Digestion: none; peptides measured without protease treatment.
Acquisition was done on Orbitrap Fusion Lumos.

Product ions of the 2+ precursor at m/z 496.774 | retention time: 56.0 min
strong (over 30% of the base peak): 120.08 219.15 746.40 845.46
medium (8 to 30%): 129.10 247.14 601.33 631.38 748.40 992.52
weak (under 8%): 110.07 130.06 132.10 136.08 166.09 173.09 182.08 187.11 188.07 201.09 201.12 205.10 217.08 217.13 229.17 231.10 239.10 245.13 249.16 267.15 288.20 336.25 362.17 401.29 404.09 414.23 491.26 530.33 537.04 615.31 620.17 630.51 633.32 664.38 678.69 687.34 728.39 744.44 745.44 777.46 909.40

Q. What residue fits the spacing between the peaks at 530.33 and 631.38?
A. Gap of 101.05 observed, consistent with residue mass 101.05 for threonine (T).

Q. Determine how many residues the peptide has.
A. The peptide has 8 residues.

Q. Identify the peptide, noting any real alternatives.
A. FVDTEIRL (confidence 0.99)

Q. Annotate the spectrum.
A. 132.10 = y1, 288.20 = y2, 401.29 = y3, 530.33 = y4, 631.38 = y5, 746.40 = y6, 845.46 = y7, 247.14 = b2, 362.17 = b3, 728.39 = y6-H2O, 687.34 = b6-H2O, 219.15 = a2, 217.08 = DT internal, 231.10 = TE internal, 120.08 = immonium F

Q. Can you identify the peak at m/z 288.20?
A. Ion y2 is the peak at m/z 288.20: the last 2 residues (RL), charge 1+.

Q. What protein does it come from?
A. Intermembrane lipid transfer protein VPS13B (VPS13B, Q7Z7G8), residues 3071 to 3078.

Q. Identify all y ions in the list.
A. y1, y2, y3, y4, y5, y6 and y7.

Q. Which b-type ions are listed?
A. b2 and b3.